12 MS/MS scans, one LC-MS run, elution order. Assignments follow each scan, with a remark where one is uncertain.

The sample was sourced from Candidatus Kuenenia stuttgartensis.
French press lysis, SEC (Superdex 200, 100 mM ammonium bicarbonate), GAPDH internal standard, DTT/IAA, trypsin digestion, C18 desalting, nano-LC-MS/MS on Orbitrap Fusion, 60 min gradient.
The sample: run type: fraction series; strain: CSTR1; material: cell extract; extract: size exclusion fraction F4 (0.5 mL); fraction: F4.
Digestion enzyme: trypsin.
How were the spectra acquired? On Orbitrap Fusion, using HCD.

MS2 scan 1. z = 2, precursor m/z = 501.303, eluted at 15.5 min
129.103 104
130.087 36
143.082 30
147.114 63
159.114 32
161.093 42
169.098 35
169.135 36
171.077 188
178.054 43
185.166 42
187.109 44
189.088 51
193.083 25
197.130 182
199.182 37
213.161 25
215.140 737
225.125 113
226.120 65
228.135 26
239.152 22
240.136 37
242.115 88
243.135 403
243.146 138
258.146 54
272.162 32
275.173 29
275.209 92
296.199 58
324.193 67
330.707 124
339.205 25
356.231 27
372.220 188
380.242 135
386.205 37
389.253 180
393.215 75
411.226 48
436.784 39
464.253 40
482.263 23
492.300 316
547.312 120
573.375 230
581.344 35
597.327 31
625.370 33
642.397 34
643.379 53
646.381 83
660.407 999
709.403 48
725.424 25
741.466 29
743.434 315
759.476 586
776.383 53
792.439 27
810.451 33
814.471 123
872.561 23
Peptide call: ELVSAINKK
Chance of being right: 99%
Formula: C44H80N12O14
Bond coverage: 7 of 8
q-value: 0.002
Measured neutral mass: 1000.591 Da
Fragment ions: 129.103 [y1-H2O], 130.087 [y1-NH3], 147.114 [y1], 159.114 [int. VS-CO], 169.098 [int. VS-H2O], 185.166 [int. LV-CO], 187.109 [int. VS], 213.161 [int. LV], 215.140 [a2], 225.125 [b2-H2O], 228.135 [int. IN], 240.136 [int. VSA-H2O], 243.135 [b2], 243.146 [int. NK], 258.146 [int. VSA], 272.162 [int. SAI], 275.209 [y2], 324.193 [b3-H2O], 330.707 [y6²⁺], 356.231 [int. INK], 380.242 [y7²⁺], 386.205 [int. SAIN], 389.253 [y3], 411.226 [b4-H2O], 436.784 [y8²⁺], 482.263 [b5-H2O], 492.300 [precursor-H2O²⁺], 573.375 [y5], 642.397 [y6-H2O], 643.379 [y6-NH3], 660.407 [y6], 741.466 [y7-H2O], 759.476 [y7], 872.561 [y8]

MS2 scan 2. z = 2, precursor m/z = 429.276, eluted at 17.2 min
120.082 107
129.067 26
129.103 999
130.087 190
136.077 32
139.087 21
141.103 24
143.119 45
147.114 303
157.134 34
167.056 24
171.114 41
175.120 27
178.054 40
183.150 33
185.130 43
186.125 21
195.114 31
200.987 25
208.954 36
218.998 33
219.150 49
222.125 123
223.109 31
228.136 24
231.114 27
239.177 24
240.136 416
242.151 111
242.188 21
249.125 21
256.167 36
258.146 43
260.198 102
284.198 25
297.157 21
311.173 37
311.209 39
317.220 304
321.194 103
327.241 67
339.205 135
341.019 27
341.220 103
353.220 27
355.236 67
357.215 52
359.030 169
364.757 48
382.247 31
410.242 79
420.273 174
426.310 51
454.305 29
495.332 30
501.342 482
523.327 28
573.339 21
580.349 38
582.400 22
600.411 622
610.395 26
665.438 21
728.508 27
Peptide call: EKVALGLK
Chance of being right: 90%
Formula: C39H72N10O11
Bond coverage: 6 of 7
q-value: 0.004
Measured neutral mass: 856.537 Da
Fragment ions: 129.103 [y1-H2O], 130.087 [y1-NH3], 143.119 [int. VA-CO], 147.114 [y1], 157.134 [int. AL-CO], 171.114 [int. VA], 185.130 [int. AL], 240.136 [b2-H2O], 242.151 [int. ALG], 242.188 [y2-H2O], 258.146 [b2], 260.198 [y2], 284.198 [int. VAL], 317.220 [y3], 339.205 [b3-H2O], 341.220 [int. VALG], 355.236 [int. ALGL], 357.215 [b3], 364.757 [y7²⁺], 410.242 [b4-H2O], 420.273 [precursor-H2O²⁺], 501.342 [y5], 523.327 [b5-H2O], 580.349 [b6-H2O], 600.411 [y6], 728.508 [y7]

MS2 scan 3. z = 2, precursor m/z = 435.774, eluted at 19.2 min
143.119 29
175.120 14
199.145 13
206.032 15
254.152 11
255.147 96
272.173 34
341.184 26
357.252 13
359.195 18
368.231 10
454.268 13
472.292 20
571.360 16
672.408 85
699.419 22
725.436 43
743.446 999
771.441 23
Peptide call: KTNIGPLK
Chance of being right: 30%
Measured neutral mass: 869.533 Da
Fragment ions: 357.252 [y3]

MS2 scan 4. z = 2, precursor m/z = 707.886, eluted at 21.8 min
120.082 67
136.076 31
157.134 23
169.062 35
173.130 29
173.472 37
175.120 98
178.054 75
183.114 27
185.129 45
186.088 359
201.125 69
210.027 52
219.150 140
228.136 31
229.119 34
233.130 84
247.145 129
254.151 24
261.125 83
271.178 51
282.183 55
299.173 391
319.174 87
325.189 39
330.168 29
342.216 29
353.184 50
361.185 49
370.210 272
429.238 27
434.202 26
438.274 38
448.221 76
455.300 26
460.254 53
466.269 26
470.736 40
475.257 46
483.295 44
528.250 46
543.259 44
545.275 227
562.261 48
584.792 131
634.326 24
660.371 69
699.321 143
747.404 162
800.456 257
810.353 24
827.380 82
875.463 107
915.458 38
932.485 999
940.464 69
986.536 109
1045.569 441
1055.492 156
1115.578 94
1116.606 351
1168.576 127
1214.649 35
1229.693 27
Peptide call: VTVEWPEGEKLK
Chance of being right: 40%
Measured neutral mass: 1413.757 Da
Fragment ions: 173.130 [a2], 183.114 [b2-H2O], 201.125 [b2], 282.183 [b3-H2O], 429.238 [b4], 800.456 [y7], 986.536 [y8], 1115.578 [y9], 1214.649 [y10]

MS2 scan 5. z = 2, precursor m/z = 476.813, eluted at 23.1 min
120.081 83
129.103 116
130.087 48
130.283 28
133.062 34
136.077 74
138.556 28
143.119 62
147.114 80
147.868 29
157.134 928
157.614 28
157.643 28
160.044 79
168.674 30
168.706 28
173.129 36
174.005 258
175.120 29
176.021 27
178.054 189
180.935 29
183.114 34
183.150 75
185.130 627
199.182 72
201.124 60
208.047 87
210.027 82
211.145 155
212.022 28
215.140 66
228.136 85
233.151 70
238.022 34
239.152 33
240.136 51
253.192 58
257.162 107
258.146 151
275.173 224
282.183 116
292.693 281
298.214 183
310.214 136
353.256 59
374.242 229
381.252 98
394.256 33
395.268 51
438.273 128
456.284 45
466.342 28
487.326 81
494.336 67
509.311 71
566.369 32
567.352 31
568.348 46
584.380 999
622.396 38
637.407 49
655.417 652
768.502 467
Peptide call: ALIAPLVQK
Chance of being right: 99%
Formula: C45H81N11O11
Bond coverage: 7 of 8
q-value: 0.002
Measured neutral mass: 951.611 Da
Fragment ions: 129.103 [y1-H2O], 130.087 [y1-NH3], 147.114 [y1], 157.134 [a2], 183.150 [int. PL-CO], 185.130 [b2], 211.145 [int. PL], 228.136 [int. VQ], 257.162 [y2-H2O], 258.146 [y2-NH3], 275.173 [y2], 282.183 [int. IAP], 292.693 [y5²⁺], 298.214 [b3], 310.214 [int. PLV], 374.242 [y3], 381.252 [int. APLV], 395.268 [int. LIAP], 438.273 [int. PLVQ], 487.326 [y4], 567.352 [y5-NH3], 584.380 [y5], 655.417 [y6], 768.502 [y7]

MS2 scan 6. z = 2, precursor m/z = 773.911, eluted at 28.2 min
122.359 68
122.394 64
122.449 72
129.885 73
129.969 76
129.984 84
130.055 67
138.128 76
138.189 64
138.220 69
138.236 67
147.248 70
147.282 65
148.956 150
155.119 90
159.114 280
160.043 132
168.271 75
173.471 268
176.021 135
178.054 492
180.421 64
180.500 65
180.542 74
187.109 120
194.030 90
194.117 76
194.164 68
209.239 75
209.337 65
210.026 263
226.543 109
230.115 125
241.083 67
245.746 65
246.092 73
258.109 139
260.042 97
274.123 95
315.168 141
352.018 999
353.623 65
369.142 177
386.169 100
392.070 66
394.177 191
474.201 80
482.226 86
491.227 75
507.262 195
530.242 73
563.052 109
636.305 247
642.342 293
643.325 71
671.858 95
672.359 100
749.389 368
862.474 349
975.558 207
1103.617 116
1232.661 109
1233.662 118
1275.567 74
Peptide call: no reliable match
Measured neutral mass: 1545.807 Da

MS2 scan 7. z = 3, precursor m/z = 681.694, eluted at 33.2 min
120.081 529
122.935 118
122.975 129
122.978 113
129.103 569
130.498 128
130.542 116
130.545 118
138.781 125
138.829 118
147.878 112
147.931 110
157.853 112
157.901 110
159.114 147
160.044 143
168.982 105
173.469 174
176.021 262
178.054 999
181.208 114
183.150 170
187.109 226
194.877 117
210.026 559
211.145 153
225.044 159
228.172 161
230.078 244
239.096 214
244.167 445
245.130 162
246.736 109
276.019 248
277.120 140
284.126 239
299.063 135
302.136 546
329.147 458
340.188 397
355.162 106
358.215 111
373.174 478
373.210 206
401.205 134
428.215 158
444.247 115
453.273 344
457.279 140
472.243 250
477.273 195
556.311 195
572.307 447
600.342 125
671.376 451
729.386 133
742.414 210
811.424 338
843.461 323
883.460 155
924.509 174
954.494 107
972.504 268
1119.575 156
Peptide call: unknown
Measured neutral mass: 2042.060 Da

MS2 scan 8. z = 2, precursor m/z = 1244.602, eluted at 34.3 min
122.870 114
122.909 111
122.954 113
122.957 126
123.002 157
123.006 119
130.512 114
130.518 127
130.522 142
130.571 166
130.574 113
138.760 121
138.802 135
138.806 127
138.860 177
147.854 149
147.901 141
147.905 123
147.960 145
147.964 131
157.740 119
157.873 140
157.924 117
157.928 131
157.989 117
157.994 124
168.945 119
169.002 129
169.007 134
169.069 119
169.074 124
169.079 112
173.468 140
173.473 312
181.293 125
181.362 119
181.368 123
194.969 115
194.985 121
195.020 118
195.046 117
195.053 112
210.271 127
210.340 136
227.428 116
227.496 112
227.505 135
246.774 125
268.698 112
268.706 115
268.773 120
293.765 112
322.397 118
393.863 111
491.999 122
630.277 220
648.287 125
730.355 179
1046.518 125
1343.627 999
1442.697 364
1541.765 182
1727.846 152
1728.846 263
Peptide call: unidentified
Measured neutral mass: 2487.189 Da

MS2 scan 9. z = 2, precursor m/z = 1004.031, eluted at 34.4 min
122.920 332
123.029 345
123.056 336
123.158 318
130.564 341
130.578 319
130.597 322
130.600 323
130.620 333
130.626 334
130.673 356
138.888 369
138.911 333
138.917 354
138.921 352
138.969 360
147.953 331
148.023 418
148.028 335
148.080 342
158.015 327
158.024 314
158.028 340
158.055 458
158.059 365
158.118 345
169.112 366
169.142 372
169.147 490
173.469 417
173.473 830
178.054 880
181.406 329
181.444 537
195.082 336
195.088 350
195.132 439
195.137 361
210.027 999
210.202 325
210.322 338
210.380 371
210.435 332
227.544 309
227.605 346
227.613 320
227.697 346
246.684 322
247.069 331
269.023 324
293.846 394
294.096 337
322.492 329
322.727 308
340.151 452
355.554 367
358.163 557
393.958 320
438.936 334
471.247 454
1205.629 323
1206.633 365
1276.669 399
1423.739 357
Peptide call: EIDILFAGGLLNYQAQKN
Chance of being right: 75%
Measured neutral mass: 2006.047 Da
Fragment ions: 340.151 [b3-H2O], 358.163 [b3], 471.247 [b4], 1205.629 [y11], 1206.633 [y11 M+1], 1276.669 [y12], 1423.739 [y13]

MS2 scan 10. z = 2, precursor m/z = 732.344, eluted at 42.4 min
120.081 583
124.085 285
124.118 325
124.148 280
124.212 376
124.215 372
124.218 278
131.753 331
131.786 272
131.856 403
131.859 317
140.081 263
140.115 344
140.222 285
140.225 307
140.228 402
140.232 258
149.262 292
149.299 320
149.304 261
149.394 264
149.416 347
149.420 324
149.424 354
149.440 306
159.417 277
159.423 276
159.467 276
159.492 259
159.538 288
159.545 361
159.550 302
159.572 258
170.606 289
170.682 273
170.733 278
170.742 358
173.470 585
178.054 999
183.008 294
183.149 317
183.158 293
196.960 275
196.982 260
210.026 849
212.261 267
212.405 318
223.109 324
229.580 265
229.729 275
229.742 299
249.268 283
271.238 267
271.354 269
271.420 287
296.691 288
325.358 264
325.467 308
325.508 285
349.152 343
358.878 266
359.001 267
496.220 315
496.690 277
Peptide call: no reliable match
Measured neutral mass: 1462.673 Da

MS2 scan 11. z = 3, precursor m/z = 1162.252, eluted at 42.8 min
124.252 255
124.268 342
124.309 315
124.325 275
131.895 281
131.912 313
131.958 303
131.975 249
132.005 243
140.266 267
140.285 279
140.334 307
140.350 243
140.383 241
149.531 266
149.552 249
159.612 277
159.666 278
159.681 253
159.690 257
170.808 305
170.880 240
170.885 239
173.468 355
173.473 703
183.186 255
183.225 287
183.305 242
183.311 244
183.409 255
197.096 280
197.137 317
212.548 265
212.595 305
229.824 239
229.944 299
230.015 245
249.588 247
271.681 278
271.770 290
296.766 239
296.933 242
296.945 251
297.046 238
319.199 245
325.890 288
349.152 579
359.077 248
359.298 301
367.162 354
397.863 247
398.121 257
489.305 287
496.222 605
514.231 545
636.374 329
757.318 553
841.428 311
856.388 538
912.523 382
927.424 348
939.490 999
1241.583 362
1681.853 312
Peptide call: no peptide assigned
Measured neutral mass: 3483.734 Da

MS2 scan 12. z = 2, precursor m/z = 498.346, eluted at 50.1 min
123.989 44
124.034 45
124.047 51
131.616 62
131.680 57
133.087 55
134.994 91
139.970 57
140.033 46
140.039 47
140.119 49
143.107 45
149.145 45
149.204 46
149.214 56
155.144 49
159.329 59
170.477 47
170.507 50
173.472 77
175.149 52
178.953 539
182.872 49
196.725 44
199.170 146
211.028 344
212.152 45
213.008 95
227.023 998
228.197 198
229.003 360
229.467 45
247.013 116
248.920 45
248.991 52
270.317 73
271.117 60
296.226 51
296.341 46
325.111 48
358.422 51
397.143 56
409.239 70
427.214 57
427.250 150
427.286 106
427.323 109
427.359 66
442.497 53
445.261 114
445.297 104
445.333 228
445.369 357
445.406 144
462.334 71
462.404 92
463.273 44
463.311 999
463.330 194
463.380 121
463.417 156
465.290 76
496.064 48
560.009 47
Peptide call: unknown
Measured neutral mass: 994.677 Da